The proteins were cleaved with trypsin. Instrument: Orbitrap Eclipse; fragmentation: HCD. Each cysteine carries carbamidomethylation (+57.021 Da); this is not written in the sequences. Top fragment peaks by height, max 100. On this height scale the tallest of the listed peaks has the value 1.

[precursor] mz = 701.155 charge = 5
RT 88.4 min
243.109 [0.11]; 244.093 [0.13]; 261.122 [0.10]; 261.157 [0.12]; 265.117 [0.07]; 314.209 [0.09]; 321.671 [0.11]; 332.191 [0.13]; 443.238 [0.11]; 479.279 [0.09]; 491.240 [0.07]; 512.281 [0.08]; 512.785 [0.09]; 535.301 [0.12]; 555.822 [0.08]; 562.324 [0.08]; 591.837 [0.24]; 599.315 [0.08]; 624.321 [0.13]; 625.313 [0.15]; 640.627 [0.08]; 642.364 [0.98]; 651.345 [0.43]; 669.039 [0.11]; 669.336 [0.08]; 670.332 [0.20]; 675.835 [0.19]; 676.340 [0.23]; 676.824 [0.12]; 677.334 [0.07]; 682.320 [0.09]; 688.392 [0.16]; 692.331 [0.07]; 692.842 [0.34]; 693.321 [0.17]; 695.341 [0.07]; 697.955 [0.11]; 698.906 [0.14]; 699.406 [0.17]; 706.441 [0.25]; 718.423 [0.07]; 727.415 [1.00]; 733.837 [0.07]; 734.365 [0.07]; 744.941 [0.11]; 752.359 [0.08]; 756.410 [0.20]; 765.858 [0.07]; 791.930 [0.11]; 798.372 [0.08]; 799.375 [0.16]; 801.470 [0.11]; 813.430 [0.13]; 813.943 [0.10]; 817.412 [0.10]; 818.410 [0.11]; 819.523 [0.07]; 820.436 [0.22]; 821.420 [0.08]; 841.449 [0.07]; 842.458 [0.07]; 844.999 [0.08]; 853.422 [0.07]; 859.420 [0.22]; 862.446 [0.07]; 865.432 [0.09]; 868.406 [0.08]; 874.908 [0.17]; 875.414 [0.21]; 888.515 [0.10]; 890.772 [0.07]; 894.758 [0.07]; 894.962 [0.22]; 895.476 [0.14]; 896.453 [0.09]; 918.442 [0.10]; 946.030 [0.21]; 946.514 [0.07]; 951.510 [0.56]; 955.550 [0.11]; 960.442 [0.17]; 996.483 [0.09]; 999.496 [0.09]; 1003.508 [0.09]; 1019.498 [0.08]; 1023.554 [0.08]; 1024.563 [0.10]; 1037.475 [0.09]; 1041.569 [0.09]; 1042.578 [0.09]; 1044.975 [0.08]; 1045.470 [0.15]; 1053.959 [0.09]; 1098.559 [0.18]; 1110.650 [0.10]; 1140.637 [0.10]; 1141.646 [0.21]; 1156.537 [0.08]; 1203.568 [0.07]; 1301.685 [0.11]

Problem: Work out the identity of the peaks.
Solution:
mz,ion
261.157,y2 +NK
332.191,y3 +A
535.301,y9++
591.837,y10++ +L
642.364,y11++ +T
698.906,y12++ +I
727.415,y13++ +G
791.930,y14++ +E
820.436,y15++ +G
670.332,b6
799.375,b7 +E
999.496,b9 +SL
1098.559,b10 +V
817.412,b14++
874.908,b15++ +D
960.442,b17++ +NG
640.627,b17+++
651.345,y6-H2O
718.423,y13-H2O++
868.406,b8-H2O
491.240,b9-H2O++
669.336,b12-H2O++
1044.975,b19-NH3++
244.093,int GEG
699.406,y12++ isotope
875.414,b15++ isotope
1045.470,b19-NH3++ isotope

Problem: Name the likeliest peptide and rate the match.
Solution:
  FAHTNVESLVKEYDDNGEGITLFRPSHLANK (99%)